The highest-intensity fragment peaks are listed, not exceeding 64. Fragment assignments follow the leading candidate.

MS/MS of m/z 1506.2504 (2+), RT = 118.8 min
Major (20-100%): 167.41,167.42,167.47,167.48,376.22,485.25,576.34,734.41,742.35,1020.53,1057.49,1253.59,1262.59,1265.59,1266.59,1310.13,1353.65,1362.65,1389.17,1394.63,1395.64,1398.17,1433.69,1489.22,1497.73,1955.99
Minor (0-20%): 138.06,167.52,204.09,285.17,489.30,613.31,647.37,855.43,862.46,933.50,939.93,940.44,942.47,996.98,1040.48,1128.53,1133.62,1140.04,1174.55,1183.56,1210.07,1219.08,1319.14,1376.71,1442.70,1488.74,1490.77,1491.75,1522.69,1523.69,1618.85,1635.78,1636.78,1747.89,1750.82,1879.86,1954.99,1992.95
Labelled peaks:
| m/z | ion |
|---|---|
| 376.22 | y4 |
| 489.30 | y5 |
| 576.34 | y6 |
| 647.37 | y7 |
| 734.41 | y8 |
| 862.46 | y9 |
| 933.50 | y10 |
| 1020.53 | y11 |
| 1133.62 | y12 |
| 1376.71 | y14 |
| 1954.99 | y19 |
| 285.17 | b2 |
| 485.25 | b4 |
| 613.31 | b5 |
| 742.35 | b6 |
| 855.43 | b7 |
| 942.47 | b8 |
| 1057.49 | b9 |
| 1128.53 | b10 |
| 1265.59 | b11 |
| 1394.63 | b12 |
| 1522.69 | b13 |
| 1635.78 | b14 |
| 939.93 | b16²⁺ |
| 1174.55 | b21-NH3²⁺ |
| 1210.07 | b22-NH3²⁺ |
| 1253.59 | b23-NH3²⁺ |
| 1310.13 | b24-NH3²⁺ |
| 1353.65 | b25-NH3²⁺ |
| 1389.17 | b26-NH3²⁺ |
| 1497.73 | prec-NH3²⁺ |
| 940.44 | b16²⁺ M+1 |
| 1266.59 | b11 M+1 |
| 1395.64 | b12 M+1 |
| 1523.69 | b13 M+1 |
| 1636.78 | b14 M+1 |
| 1955.99 | y19 M+1 |
Sequence: RQAEQELSDAHEQLNELSAQSASLSAAK 99%
PTMs: none
Precursor mass error: +9.0 ppm
Intensity explained: 62%
Bonds covered: 21 of 27
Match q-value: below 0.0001
Neutral mass: 3010.486 Da

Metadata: Sampled organism(s): Bombyx mori. Sample conditions: extract: HILIC glycopeptide enrichment, trypsin in-solution digest. Cleaved with trypsin. Acquisition: HCD on Q Exactive HF.